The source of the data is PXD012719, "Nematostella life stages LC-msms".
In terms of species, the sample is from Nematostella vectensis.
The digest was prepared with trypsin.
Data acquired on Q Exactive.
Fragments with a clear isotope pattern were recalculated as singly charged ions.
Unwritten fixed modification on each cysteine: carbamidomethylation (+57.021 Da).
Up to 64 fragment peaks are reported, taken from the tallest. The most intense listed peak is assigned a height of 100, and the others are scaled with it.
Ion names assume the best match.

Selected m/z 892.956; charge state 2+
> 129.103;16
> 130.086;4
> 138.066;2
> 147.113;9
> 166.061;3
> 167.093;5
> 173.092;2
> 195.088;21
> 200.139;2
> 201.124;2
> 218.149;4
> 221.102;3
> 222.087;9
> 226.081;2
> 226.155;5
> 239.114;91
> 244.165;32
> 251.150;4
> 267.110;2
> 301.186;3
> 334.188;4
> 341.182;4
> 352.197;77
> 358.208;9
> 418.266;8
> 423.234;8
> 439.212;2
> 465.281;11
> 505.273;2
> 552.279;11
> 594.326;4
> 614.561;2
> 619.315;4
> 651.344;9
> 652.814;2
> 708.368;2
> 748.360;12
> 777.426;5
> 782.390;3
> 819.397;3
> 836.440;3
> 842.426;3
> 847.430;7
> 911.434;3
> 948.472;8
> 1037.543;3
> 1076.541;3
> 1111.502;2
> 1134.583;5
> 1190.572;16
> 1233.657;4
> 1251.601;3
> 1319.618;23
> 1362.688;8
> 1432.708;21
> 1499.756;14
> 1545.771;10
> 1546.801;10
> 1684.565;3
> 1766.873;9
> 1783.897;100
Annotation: 147.113 (y1) | 218.149 (y2) | 418.266 (y4) | 1134.583 (y10) | 1233.657 (y11) | 1362.688 (y12) | 1499.756 (y13) | 842.426 (y15++) | 173.092 (b2) | 423.234 (b4) | 552.279 (b5) | 651.344 (b6) | 782.390 (b7) | 911.434 (b8) | 129.103 (y1-H2O) | 130.086 (y1-NH3) | 200.139 (y2-H2O) | 201.124 (y2-NH3)
Sequence: TAIHEVMEQQTVSIAK, fairly confident, 90%
Mods: none; Matched intensity: 17%; Backbone bonds with an ion: 11 of 15; Protein's organism: Nematostella vectensis; Observed mass: 1783.897 Da